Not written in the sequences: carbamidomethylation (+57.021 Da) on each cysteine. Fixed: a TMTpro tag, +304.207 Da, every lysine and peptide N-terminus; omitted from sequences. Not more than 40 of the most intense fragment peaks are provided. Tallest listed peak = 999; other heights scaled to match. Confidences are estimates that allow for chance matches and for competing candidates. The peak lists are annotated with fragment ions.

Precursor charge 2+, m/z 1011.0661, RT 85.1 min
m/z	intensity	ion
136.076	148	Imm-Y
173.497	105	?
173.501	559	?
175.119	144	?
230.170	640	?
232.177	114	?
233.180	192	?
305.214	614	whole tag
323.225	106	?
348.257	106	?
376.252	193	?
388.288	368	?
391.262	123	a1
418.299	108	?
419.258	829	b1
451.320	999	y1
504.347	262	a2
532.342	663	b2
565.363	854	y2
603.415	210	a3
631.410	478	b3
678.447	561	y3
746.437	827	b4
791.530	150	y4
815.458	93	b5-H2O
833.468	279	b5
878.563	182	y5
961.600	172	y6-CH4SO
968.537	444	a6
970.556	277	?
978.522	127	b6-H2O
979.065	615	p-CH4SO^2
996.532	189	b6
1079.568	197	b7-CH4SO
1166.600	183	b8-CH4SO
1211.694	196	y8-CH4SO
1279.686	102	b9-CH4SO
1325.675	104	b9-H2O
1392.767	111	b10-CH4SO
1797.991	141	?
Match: NLVDSYM(+15.99)SIINK
Conf.: confident
Close rivals: n/a
Chemical formula: C77[13C]14H151N17[15N]4O27S
Mass error: +0.8 ppm
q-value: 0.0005
Protein match: Dynamin-3 (Dnm3, Q08877)
Position in protein: 664-675
Species: Rattus norvegicus
Measured neutral mass: 2020.118 Da

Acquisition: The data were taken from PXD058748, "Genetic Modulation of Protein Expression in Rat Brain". The analysed material came from Rattus norvegicus. Sample details: material: whole brain. The peptides come from proteins digested with trypsin. Recorded with HCD fragmentation (instrument: Orbitrap Fusion).